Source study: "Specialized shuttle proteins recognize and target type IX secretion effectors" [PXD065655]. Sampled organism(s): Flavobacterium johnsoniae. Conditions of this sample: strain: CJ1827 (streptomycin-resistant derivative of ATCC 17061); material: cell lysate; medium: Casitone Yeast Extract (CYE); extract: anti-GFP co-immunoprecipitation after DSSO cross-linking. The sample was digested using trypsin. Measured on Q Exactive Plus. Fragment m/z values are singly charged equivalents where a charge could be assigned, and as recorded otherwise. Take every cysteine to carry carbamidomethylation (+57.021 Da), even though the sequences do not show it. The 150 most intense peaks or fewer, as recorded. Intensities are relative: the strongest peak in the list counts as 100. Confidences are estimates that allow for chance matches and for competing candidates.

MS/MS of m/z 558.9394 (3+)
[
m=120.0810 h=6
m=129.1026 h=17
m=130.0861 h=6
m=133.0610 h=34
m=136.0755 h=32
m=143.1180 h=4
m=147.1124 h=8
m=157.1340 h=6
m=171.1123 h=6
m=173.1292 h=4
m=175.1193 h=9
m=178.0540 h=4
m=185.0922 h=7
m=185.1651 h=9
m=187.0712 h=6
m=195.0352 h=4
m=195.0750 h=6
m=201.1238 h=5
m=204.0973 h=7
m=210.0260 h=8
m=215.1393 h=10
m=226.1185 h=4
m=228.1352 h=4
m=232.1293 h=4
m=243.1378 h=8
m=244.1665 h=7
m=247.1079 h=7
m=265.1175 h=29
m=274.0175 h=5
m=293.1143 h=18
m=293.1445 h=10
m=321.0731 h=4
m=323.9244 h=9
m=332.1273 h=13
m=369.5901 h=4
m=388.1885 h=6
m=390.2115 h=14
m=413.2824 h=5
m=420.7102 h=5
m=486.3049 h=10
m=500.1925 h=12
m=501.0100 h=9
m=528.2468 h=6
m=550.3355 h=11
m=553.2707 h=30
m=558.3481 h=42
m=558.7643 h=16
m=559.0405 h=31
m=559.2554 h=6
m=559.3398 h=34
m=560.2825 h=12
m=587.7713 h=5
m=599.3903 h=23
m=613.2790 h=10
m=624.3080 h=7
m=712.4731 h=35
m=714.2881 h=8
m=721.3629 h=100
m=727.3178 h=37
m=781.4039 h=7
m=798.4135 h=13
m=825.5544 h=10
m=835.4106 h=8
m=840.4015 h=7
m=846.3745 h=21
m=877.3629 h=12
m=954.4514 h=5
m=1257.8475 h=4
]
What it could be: {"M(+15.99)HNTININPAYAGSR": "95%"}
Mods: oxidation on M1
Chemical formula: C70H111N23O23S
Precursor mass error: +1.2 ppm
Protein match: Type IX secretion system membrane protein PorP/SprF (Fjoh_3951, A5FCV6)
Species: Flavobacterium johnsoniae
Specificity: one end was not made by the enzyme
Order not fixed by the main ion series: M1-T4, A12-S14
Fragment matches:
136.08,Y immonium
175.12,y1
390.21,y4
420.71,b7^2
500.19,b4
553.27,y5
613.28,b5
624.31,y6
721.36,y7
727.32,b6
835.41,y8
840.40,b7
954.45,b8